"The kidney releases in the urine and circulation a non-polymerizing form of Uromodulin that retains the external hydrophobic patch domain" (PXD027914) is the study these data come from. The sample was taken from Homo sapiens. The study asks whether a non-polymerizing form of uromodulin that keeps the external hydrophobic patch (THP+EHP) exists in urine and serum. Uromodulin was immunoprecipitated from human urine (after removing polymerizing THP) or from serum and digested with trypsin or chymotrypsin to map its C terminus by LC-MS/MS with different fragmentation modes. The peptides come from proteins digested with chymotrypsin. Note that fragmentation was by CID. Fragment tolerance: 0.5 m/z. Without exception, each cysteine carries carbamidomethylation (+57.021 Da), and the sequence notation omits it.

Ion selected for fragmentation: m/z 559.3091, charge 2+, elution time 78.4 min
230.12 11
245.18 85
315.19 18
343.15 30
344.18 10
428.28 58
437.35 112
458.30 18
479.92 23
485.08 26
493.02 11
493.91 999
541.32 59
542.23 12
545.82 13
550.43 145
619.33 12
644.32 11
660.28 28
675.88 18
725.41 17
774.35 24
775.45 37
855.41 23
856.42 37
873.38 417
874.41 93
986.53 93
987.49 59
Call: TQISETNVIL
Chance of being right: 99%
Competing matches: none
Calculated monoisotopic mass: 1116.6027 Da | Precursor error: +0.9 ppm | Share of listed intensity explained: 45% | Cleavages seen: 6 of 9 | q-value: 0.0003 | Termini: one end was not made by the enzyme | Order not fixed by the main ion series: T1-Q2, S4-T6
Explained peaks: y2 = 245.18, y4 = 458.30, y7 = 775.45, b2 = 230.12, b3 = 343.15, b6 = 660.28, b7 = 774.35, b8 = 873.38, b9 = 986.53, b8-H2O = 855.41, b8-NH3 = 856.42, a3 = 315.19, prec-H2O²⁺ = 550.43, b8 13C = 874.41, b9 13C = 987.49